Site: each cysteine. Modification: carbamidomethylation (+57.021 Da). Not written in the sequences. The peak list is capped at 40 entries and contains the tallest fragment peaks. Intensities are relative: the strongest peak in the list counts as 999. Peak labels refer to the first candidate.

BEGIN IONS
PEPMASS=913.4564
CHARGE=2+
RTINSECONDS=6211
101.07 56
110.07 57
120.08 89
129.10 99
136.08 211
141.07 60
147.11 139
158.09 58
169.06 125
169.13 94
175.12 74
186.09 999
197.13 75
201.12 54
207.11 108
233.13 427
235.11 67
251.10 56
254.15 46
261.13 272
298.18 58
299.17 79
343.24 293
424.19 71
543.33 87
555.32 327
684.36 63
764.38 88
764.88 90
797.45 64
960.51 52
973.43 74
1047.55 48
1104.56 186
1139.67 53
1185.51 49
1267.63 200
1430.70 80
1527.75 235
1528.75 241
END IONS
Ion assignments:
147.11	y1 +K
343.24	y3 +PV
555.32	y5 +PD
684.36	y6 +E
797.45	y7 +L
960.51	y8 +Y
1047.55	y9 +S
1104.56	y10 +G
1267.63	y11 +Y
1430.70	y12 +Y
1527.75	y13 +P
764.38	y13²⁺
186.09	b2 +AN
299.17	b3 +I
129.10	y1-H2O
169.06	b2-NH3
158.09	a2
169.13	int. PV-CO
197.13	int. PV
233.13	int. PY-CO
251.10	int. SY
261.13	int. PY
424.19	int. PYY
136.08	imm Y
764.88	y13²⁺ 13C
1528.75	y13 13C
ID: ANIPYYGSYLEPDPVK
Confidence: almost certain, 99%
Mods: none
Formula: C86H124N18O26
Calculated mass: 1824.8934 Da
Cleavages seen: 12 of 15
Precursor neutral mass: 1824.898 Da
Residues the ladder does not order: A1-N2, P12-D13, P14-V15

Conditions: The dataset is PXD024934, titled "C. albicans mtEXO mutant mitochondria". Sample: Candida albicans. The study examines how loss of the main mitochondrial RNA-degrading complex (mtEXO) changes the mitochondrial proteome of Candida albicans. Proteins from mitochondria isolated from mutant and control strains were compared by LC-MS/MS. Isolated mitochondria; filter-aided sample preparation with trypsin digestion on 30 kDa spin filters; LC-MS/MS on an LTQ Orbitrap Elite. Digestion enzyme: trypsin. Run on LTQ Orbitrap Elite, fragmented with HCD.